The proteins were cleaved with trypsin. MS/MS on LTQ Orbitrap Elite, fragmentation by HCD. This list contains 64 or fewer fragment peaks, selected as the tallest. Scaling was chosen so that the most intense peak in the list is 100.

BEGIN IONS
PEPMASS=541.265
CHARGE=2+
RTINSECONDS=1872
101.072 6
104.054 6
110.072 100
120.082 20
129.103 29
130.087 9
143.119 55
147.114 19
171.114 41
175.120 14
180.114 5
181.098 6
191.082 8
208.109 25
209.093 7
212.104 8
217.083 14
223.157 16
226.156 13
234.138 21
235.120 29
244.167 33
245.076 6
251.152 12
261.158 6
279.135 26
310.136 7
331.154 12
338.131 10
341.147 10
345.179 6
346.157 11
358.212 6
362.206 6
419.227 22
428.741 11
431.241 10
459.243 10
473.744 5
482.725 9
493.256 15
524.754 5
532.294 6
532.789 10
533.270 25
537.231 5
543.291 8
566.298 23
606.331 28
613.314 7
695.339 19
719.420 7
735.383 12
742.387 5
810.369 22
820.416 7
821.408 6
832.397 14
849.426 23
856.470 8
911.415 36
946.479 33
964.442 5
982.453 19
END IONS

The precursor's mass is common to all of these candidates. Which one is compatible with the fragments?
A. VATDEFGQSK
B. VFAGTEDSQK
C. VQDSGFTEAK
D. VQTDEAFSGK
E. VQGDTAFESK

VATDEFGQSK (A). Matches (b and y ions) = 9 for A, 3 for B, 2 for C, 2 for D and 2 for E.

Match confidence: 0.99
Fragment annotation:
147.114 → y1
362.206 → y3
419.227 → y4
566.298 → y5
695.339 → y6
810.369 → y7
911.415 → y8
982.453 → y9
171.114 → b2
129.103 → y1-H2O
130.087 → y1-NH3
345.179 → y3-NH3
964.442 → y9-H2O
482.725 → y9-H2O(2+)
143.119 → a2
244.167 → a3
101.072 → Imm-Q
120.082 → Imm-F